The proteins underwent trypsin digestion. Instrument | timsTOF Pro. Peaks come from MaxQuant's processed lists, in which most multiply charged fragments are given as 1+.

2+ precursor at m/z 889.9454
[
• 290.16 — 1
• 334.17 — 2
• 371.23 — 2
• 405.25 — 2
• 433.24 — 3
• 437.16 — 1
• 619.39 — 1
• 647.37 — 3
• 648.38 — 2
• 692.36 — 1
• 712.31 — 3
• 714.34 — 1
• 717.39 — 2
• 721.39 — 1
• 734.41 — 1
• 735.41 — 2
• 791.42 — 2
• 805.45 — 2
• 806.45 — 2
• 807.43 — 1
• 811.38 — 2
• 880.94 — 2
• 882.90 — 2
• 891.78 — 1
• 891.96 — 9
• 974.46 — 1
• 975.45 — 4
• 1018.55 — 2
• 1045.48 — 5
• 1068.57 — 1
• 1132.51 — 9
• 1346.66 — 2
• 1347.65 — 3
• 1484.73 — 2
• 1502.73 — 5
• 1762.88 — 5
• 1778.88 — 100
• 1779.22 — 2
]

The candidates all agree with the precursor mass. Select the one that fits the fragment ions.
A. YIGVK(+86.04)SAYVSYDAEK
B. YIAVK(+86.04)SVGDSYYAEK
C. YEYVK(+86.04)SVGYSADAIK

Candidate A, YIGVK(+86.04)SAYVSYDAEK.

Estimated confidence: 0.90
Annotation: {"parent": 1778.88, "y10": 1132.51, "y13": 1502.73, "y9": 1045.48, "y6": 712.31, "b4": 433.24, "b5": 647.37, "b3": 334.17, "y13-H2O": 1484.73, "y7": 811.38, "parent-H2O++": 880.94, "GVK(+86.04) internal": 371.23, "a4": 405.25, "y11": 1346.66, "b7": 805.45, "b6-NH3": 717.39, "b6": 734.41, "y12-H2O++": 714.34, "y8": 974.46, "SYDA internal": 437.16}